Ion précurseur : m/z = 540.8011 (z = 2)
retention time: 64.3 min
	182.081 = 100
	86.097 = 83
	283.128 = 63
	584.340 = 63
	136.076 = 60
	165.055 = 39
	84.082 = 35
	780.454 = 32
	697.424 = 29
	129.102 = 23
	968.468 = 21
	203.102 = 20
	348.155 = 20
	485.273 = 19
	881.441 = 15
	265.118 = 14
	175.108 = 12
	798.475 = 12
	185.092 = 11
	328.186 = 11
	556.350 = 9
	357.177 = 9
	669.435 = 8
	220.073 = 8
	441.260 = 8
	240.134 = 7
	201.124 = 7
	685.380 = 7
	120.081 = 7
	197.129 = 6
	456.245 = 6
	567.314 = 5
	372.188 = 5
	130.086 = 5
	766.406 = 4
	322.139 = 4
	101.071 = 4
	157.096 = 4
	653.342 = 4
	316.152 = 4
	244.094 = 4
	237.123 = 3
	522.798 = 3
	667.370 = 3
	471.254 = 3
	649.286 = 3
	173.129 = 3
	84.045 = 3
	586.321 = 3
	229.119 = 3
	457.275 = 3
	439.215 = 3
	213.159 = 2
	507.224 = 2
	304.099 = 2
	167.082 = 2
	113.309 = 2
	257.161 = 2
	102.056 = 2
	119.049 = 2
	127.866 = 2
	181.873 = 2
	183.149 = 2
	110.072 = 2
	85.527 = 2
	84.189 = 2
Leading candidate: KQDIVLTTY, 0.99
Elemental formula: C49H81N11O16 | Calculated mass: 1079.5863 Da | Protein match: Helicase-like transcription factor (HLTF, Q14527) | Residues: 523-531 | Protein's organism: Homo sapiens | Observed mass: 1079.588 Da | Stretches of unproven order: K1-Q2
Peak assignments: [(84.045, "imm. Q-NH3"), (84.082, "imm. K-NH3"), (86.097, "imm. L/I"), (101.071, "imm. Q"), (136.076, "imm. Y"), (175.108, "internal-TT-CO"), (182.081, "y1"), (185.092, "internal-TT-H2O"), (201.124, "internal-DI-CO"), (203.102, "internal-TT"), (213.159, "internal-IV"), (229.119, "internal-DI"), (240.134, "b2-NH3"), (244.094, "internal-QD"), (257.161, "b2"), (265.118, "y2-H2O"), (283.128, "y2"), (328.186, "internal-DIV"), (357.177, "internal-QDI"), (372.188, "b3"), (441.260, "b8-H2O(2+)"), (456.245, "internal-QDIV"), (457.275, "a4"), (485.273, "b4"), (556.350, "a5"), (567.314, "b5-NH3"), (584.340, "b5"), (697.424, "b6"), (780.454, "b7-H2O"), (798.475, "b7")]

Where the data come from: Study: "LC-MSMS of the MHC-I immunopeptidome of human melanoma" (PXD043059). The sample was prepared from Homo sapiens. The sample: extract: MHC class I immunoprecipitated peptides. Digestion protocol: none (no protease). Data acquired on orbitrap.